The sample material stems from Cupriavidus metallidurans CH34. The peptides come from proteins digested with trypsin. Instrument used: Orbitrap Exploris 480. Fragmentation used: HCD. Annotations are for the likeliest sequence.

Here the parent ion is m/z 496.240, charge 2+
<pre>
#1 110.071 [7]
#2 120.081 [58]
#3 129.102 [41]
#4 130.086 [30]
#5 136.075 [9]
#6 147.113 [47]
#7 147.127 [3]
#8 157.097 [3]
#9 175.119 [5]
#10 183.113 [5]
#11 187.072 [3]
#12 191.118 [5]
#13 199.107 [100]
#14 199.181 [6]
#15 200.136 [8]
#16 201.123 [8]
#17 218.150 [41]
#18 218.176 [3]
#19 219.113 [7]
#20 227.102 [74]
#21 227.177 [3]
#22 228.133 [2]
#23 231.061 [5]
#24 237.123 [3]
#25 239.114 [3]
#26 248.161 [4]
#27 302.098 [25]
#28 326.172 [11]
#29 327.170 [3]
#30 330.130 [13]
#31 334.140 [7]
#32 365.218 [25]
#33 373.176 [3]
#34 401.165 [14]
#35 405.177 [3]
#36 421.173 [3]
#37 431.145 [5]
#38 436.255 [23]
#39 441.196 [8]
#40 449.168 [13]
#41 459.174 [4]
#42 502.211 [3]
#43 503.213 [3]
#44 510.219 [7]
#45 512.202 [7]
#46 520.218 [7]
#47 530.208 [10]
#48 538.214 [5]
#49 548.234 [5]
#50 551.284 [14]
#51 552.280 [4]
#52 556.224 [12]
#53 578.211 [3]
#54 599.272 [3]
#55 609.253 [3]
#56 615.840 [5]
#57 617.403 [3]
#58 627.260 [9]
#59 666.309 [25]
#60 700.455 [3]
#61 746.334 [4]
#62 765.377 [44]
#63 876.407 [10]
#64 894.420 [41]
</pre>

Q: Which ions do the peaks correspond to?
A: {"a(2)": 199.107, "b(2)": 227.102, "Imm-F": 120.081, "y(1)": 147.113, "y(7)": 765.377, "y(2)": 218.150, "y(1)-H2O": 129.102, "y(8)": 894.420, "y(1)-NH3": 130.086, "y(3)": 365.218, "internal DDA": 302.098, "y(6)": 666.309, "y(4)": 436.255, "y(5)": 551.284, "internal VDDA": 401.165, "internal VDD": 330.130, "internal DDAF": 449.168, "b(5)": 556.224, "b(3)": 326.172, "y(8)-H2O": 876.407, "b(6)": 627.260, "b(4)": 441.196, "y(2)-NH3": 201.123, "internal DAF": 334.140, "internal AF": 219.113, "internal AF-CO": 191.118, "b(5)-H2O": 538.214, "internal DD": 231.061, "internal EVDD": 459.174, "b(6)-H2O": 609.253, "internal DA": 187.072, "internal DAFA": 405.177}

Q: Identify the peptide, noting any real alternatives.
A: PEVDDAFAK
Assignment confidence: 0.99

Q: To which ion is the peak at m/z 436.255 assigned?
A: Ion y(4) is the peak at m/z 436.255: the last 4 residues (AFAK), charge 1+.

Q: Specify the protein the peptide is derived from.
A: Trigger factor (tig, Q1LM61), residues 258 to 266.

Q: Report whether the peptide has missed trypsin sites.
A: There are none.

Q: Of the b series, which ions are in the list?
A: b2, b3, b4, b5 and b6.